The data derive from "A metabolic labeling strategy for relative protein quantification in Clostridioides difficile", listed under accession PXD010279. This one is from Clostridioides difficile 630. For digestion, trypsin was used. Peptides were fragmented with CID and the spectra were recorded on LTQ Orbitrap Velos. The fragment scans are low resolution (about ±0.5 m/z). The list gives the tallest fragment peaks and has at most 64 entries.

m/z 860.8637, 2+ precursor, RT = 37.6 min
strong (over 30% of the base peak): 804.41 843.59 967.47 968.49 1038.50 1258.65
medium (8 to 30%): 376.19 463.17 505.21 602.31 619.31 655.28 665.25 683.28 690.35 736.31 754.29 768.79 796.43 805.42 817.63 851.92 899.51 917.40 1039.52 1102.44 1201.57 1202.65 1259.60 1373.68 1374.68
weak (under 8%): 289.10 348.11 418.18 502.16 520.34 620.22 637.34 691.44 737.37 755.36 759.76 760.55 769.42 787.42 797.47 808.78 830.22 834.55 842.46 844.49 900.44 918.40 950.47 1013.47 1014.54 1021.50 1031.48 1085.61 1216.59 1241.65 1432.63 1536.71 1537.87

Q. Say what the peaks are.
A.
m/z 289.10: y2 +NR
m/z 418.18: y3 +E
m/z 505.21: y4 +S
m/z 619.31: y5 +N
m/z 690.35: y6 +A
m/z 804.41: y7 +N
m/z 967.47: y8 +Y
m/z 1038.50: y9 +A
m/z 1201.57: y10 +Y
m/z 1258.65: y11 +G
m/z 1373.68: y12 +D
m/z 1536.71: y13 +Y
m/z 768.79: y13^2
m/z 817.63: y14^2 +P
m/z 348.11: b3 +SPY
m/z 463.17: b4 +D
m/z 683.28: b6 +GY
m/z 754.29: b7 +A
m/z 917.40: b8 +Y
m/z 1031.48: b9 +N
m/z 1102.44: b10 +A
m/z 1216.59: b11 +N
m/z 1432.63: b13 +SE
m/z 602.31: y5-17
m/z 787.42: y7-17
m/z 950.47: y8-17
m/z 1021.50: y9-17
m/z 1241.65: y11-17
m/z 502.16: b5-18
m/z 665.25: b6-18
m/z 736.31: b7-18
m/z 899.51: b8-18
m/z 1013.47: b9-18
m/z 1014.54: b9-17
m/z 655.28: a6
m/z 851.92: parent-18^2
m/z 620.22: y5 iso1
m/z 691.44: y6 iso1
m/z 737.37: b7-18 iso1
m/z 755.36: b7 iso1
m/z 805.42: y7 iso1
m/z 900.44: b8-18 iso1
m/z 918.40: b8 iso1
m/z 968.49: y8 iso1
m/z 1039.52: y9 iso1
m/z 1202.65: y10 iso1
m/z 1259.60: y11 iso1
m/z 1374.68: y12 iso1
m/z 1537.87: y13 iso1

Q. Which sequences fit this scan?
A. SPYDGYAYNANSENR
Match probability: 99%